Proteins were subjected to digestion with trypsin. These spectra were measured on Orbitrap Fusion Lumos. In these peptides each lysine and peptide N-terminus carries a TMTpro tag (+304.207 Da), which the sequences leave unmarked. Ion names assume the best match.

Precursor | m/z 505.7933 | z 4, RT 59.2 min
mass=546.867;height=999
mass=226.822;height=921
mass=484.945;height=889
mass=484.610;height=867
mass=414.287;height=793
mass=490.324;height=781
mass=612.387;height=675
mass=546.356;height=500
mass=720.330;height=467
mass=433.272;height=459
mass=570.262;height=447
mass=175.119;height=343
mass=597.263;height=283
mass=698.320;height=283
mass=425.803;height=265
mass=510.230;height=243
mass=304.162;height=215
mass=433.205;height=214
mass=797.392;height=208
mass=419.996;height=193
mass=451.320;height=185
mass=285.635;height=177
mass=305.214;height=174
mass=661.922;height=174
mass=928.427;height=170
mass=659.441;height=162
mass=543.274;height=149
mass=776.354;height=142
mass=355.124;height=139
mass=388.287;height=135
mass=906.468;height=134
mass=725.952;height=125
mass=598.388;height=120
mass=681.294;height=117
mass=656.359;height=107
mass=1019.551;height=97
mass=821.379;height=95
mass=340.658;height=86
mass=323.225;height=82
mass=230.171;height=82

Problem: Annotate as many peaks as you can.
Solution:
y1 +R	175.12
y2 +E	304.16
y3 +E	433.21
y4 +H	570.26
y4(2+)	285.64
y5 +Q	698.32
y6 +V	797.39
y7 +M	928.43
b2(2+) +LK	425.80
b3(2+) +E	490.32
b4(2+) +L	546.87
b5(2+) +M	612.39
b6(2+) +V	661.92
b7(2+) +Q	725.95
y5-NH3	681.29
y5-H2O(2+)	340.66
whole tag	305.21

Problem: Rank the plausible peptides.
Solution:
  LKELMVQHEER (prob. 99%)

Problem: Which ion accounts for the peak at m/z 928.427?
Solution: m/z 928.427: y7, the last 7 residues (MVQHEER), charge 1+.